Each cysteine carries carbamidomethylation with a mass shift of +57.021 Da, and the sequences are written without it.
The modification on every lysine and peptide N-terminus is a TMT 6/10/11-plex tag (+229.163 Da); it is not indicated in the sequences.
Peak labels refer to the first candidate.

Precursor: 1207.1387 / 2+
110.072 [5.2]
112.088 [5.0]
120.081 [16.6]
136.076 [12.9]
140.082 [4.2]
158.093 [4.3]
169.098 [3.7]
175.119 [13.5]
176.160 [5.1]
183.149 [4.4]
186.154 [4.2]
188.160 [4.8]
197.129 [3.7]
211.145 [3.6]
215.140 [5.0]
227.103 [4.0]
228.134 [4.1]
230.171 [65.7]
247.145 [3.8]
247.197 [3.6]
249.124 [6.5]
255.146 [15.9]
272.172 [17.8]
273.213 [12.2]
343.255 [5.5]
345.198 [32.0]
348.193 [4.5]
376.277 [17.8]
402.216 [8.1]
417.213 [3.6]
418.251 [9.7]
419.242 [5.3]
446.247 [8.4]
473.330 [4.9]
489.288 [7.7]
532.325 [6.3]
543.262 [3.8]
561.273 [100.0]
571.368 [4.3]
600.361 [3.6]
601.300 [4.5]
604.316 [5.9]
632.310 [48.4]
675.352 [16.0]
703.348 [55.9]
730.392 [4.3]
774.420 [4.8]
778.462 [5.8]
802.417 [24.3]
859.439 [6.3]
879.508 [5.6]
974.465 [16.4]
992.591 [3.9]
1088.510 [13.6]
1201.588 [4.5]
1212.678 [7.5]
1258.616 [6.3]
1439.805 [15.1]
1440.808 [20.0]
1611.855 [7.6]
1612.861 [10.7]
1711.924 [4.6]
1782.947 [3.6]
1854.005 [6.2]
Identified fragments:
| m/z | ion |
|---|---|
| 561.27 | b3 |
| 230.17 | tag ion |
| 703.35 | b5 |
| 632.31 | b4 |
| 345.20 | b1 |
| 802.42 | b6 |
| 1440.81 | y12 iso1 |
| 272.17 | y2 |
| 120.08 | Imm-F |
| 974.47 | b8 |
| 675.35 | a5 |
| 255.15 | y2-NH3 |
| 1439.81 | y12 |
| 1088.51 | b9 |
| 175.12 | y1 |
| 136.08 | Imm-Y |
| 1612.86 | y14 iso1 |
| 418.25 | a2 |
| 446.25 | b2 |
| 402.22 | y3-NH3 |
| 1611.86 | y14 |
| 1212.68 | y10 |
| 249.12 | internal-TF |
| 1258.62 | b11 |
| 532.33 | y4 |
| 859.44 | b7 |
| 604.32 | a4 |
| 778.46 | y6 |
| 879.51 | y7 |
| 419.24 | y3 |
| 112.09 | Imm-R-NH3 |
| 215.14 | internal-IT |
| 774.42 | a6 |
| 1201.59 | b10 |
| 348.19 | internal-TFV |
| 158.09 | y1-NH3 |
| 228.13 | internal-NI |
| 992.59 | y8 |
| 543.26 | b3-H2O |
| 247.15 | internal-FV |
| 197.13 | internal-IT-H2O |
ID: DTDAAVGDNIGYITFVLFPR
Est. probability: 99%
Mods: only the fixed ones | Error: +4.2 ppm | Intensity explained: 83% | Bonds covered: 18 of 19 | Protein's organism: Mus musculus

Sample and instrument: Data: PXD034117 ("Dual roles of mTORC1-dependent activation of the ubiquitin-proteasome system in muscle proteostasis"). The sample originates from Mus musculus. Experimental condition: material: skeletal muscle. Proteins were proteolysed with trypsin. Source instrument: Q Exactive HF.